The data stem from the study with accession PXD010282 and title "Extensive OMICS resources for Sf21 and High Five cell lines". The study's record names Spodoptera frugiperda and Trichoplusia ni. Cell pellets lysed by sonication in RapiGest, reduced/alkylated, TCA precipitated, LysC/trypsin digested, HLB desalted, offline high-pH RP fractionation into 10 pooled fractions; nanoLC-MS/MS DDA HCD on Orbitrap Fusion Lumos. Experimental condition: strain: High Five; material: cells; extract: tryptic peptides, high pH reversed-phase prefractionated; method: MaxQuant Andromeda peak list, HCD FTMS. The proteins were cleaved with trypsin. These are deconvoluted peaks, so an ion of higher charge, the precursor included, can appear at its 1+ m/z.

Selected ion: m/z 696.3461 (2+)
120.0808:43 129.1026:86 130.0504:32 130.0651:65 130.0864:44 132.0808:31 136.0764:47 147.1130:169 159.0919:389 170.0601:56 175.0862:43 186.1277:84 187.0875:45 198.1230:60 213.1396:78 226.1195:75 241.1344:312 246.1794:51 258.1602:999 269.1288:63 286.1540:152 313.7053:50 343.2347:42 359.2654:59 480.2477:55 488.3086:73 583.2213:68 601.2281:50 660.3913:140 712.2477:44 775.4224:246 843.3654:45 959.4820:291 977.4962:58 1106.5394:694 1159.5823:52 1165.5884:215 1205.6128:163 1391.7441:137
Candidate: WVEW(ox)DATELVK
ID confidence: probable
Elemental formula: C65H94N14O20
Precursor mass error: +0.5 ppm
Matched intensity: 68%
Cleavages seen: 9 of 10
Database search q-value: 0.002
Observed mass: 1390.678 Da
Order taken from the database: A6-T7
Annotation: 147.1130 = y1, 246.1794 = y2, 359.2654 = y3, 488.3086 = y4, 660.3913 = y6, 775.4224 = y7, 977.4962 = y8, 1106.5394 = y9, 1205.6128 = y10, 286.1540 = b2, 129.1026 = y1-18, 130.0864 = y1-17, 959.4820 = y8-18, 480.2477 = y8-18^2, 258.1602 = a2, 159.0919 = imm. W